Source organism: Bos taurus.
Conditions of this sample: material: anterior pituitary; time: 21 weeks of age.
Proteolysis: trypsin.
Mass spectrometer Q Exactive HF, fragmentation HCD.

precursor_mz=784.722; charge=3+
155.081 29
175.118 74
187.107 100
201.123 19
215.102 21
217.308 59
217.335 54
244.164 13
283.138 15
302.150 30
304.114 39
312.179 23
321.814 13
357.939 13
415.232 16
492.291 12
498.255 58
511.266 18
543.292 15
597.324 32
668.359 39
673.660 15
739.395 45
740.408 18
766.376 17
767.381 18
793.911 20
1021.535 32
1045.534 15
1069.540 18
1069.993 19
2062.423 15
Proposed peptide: DVPGFLQQSQSSGPGQAAVWHR (90%)
Mods: none | Explained intensity: 61% | Neutral mass: 2351.144 Da | Order taken from the database: D1-V2, P3-G13, P14-Q16
Peak identities: 187.107 a2 | 175.118 y1 | 498.255 y3 | 739.395 y6 | 668.359 y5 | 597.324 y4 | 1021.535 y9 | 302.150 internal PGF | 155.081 internal PG | 312.179 y2 | 215.102 b2 | 511.266 y9++ | 1069.540 y20++ | 415.232 internal PGFL | 543.292 internal PGFLQ | 283.138 internal PGQ